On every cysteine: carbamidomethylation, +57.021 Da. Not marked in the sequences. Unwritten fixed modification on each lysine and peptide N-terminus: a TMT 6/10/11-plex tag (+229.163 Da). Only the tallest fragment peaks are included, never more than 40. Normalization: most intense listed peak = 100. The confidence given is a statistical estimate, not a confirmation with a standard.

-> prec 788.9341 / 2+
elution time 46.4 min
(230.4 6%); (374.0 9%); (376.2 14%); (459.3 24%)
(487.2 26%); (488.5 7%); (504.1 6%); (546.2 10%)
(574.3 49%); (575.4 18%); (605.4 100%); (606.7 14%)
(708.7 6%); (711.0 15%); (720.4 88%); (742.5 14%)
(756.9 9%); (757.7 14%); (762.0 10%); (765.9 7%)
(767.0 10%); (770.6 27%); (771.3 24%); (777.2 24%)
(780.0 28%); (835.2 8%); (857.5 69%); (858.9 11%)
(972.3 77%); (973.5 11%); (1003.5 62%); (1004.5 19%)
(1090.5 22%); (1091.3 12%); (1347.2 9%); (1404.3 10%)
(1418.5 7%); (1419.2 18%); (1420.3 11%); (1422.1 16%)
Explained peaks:
y1: 376.2
a3: 459.3
b3: 487.2
y9++ or a4: 546.2
b4: 574.3
b4 iso1: 575.4
y4: 605.4
y5: 720.4
b6: 742.5
p-H2O++: 780.0
y6: 835.2
b7: 857.5
b8: 972.3
b8 iso1: 973.5
y8: 1003.5
y8 iso1: 1004.5
y9: 1090.5
Proposed peptide: SGLSPAN(deam)DTGAK, 0.99
Elemental formula: C61[13C]8H115N15[15N]2O24
Error: +1.7 ppm
Share of listed intensity explained: 69%
Bonds covered: 6 of 11
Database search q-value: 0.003
Source protein: Glycylpeptide N-tetradecanoyltransferase 1 (Nmt1, O70310)
Residues: 44-55
Order not fixed by the main ion series: S1-L3, P5-A6, T9-A11

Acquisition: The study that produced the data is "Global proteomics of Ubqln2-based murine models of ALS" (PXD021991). The study's record names Homo sapiens and Mus musculus. Conditions of this sample: material: hippocampus; tmt channels: Ubqln2 knockout and wild type littermates mixed; method: TMT10-plex SPS-MS3, Orbitrap Fusion; fraction: 12. The protein sample was treated with trypsin for digestion. The peptide ions were fragmented by CID. MS2 resolution: low (0.5 m/z tolerance).